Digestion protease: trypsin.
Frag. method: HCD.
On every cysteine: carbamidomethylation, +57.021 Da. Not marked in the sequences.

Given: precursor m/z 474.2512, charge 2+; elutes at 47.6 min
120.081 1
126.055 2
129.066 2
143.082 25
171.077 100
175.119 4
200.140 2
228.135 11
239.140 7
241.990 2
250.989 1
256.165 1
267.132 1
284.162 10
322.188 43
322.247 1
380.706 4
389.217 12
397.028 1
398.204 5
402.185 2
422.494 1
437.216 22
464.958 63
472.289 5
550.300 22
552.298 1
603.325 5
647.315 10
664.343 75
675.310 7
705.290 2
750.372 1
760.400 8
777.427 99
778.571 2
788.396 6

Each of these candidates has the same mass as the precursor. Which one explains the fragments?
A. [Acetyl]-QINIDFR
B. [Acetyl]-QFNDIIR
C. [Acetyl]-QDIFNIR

[Acetyl]-QINIDFR (A). b and y ions matched in the spectrum: 10 for A, 4 for B and 4 for C.

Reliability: 0.99
Interpreted peaks: imm F at 120.081, a1 at 143.082, b1 at 171.077, y1 at 175.119, internal IN-CO at 200.140, internal IN at 228.135, a2 at 256.165, b2-NH3 at 267.132, b2 at 284.162, y2 at 322.188, y6-NH3++ at 380.706, y6++ at 389.217, b3 at 398.204, y3 at 437.216, y4 at 550.300, y5-NH3 at 647.315, y5 at 664.343, y6-NH3 at 760.400, y6 at 777.427